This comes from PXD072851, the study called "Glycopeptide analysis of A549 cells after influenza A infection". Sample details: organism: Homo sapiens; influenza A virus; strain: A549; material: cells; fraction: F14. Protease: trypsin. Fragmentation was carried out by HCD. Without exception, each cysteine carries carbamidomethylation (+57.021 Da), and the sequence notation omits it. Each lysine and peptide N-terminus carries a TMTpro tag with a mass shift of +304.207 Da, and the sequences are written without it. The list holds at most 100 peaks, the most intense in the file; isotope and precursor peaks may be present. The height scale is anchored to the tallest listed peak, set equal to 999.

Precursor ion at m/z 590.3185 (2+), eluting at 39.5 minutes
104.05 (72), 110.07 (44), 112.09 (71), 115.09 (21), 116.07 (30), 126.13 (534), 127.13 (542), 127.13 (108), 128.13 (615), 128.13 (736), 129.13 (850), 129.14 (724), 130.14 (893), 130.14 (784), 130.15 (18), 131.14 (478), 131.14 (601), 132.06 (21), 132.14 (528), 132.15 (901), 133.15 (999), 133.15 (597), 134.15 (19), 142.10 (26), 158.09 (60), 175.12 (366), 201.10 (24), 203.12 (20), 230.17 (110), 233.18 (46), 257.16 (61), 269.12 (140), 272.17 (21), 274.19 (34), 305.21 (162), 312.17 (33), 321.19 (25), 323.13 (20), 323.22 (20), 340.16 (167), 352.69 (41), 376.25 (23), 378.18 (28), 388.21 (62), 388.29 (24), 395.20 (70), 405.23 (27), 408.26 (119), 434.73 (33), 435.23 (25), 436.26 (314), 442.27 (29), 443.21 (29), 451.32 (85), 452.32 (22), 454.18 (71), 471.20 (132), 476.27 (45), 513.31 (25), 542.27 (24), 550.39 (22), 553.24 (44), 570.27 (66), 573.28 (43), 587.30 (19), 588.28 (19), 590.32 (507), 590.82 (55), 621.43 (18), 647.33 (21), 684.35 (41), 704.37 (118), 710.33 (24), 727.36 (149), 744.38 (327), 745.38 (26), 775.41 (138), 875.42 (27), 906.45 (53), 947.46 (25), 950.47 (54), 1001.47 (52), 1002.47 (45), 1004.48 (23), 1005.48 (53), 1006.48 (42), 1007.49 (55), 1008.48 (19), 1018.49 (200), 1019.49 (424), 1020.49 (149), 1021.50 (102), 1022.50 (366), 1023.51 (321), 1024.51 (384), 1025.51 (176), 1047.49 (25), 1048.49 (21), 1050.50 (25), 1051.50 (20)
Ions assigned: 104.05 [immonium M], 112.09 [immonium R-17], 126.13 [reporter], 127.13 [reporter], 127.13 [reporter], 128.13 [reporter], 128.13 [reporter], 129.13 [reporter], 129.14 [reporter], 130.14 [reporter], 130.14 [reporter], 130.15 [reporter], 131.14 [reporter], 131.14 [reporter], 132.14 [reporter], 132.15 [reporter], 133.15 [reporter], 133.15 [reporter], 134.15 [reporter], 158.09 [y1-17], 175.12 [y1], 257.16 [y2-17], 269.12 [internal-PGN], 274.19 [y2], 305.21 [intact tag], 340.16 [internal-PGNA], 405.23 [y3], 408.26 [a1], 436.26 [b1], 471.20 [internal-PGNAM], 476.27 [y4], 570.27 [internal-PGNAMV], 573.28 [y5-17], 590.32 [precursor^2], 590.82 [precursor^2+i], 647.33 [y6], 704.37 [b4], 727.36 [y7-17], 744.38 [y7], 745.38 [y7+i], 775.41 [b5], 906.45 [b6]
Likeliest peptide: MPGNAMVR, firm
Modifications: only the fixed ones; Chemical formula: C43[13C]7H87N13[15N]2O13S2; Monoisotopic mass: 1178.6225 Da; Precursor mass error: -0.0 ppm; Protein: Sentrin-specific protease 3 (SENP3, Q9H4L4); Species: Homo sapiens; Order not fixed by the main ion series: G3-N4